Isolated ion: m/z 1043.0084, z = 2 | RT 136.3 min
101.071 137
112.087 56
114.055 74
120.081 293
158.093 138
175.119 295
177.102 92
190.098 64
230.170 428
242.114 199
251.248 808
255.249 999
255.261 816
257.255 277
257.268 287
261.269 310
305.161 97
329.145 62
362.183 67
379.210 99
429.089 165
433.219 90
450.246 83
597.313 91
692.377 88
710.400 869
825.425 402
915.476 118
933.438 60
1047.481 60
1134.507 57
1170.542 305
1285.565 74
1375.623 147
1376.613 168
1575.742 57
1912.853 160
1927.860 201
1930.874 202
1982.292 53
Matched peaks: y1+ +R = 175.119, y3+ +GF = 379.210, y4+ +A = 450.246, y5+ +F = 597.313, y6+ +L = 710.400, y7+ +D = 825.425, y10+ +ETD = 1170.542, y11+ +D = 1285.565, b1+ +[Acetyl]-A = 114.055, b2+ +Q = 242.114, b3+ +S = 329.145, b6+ +NK[TMT6plex]D = 915.476, b10+ = 1375.623, y1-NH3+ = 158.093, y2-NH3+ = 305.161, y3-NH3+ = 362.183, y4-NH3+ = 433.219, imm Q = 101.071, imm R-NH3 = 112.087, imm F = 120.081, cleaved tag = 230.170
Interpretation: [Acetyl]-AQSNK[TMT6plex]DETDDLFAGFR [very high]
Modified residues: acetylation on the N-terminus and a TMT 6/10/11-plex tag on K5; Elemental formula: C87[13C]4H138N23[15N]O32; Species: Cyprinodon variegatus; Precursor neutral mass: 2084.002 Da; Order not shown by the fragments: N4-K5, E7-D9, G14-F15

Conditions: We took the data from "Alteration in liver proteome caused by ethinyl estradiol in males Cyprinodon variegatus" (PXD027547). This one is from Cyprinodon variegatus. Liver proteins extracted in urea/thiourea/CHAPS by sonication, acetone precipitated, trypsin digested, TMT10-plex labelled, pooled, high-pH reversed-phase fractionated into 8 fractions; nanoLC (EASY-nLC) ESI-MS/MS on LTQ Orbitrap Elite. Experimental condition: run type: fraction series; material: liver; sex: male; TMT mix: 5 ethinyl estradiol 100 ng/L pools and 5 solvent control (DMSO) pools; time: 7 days exposure. Protease for the digest: trypsin. Instrument = LTQ Orbitrap Elite.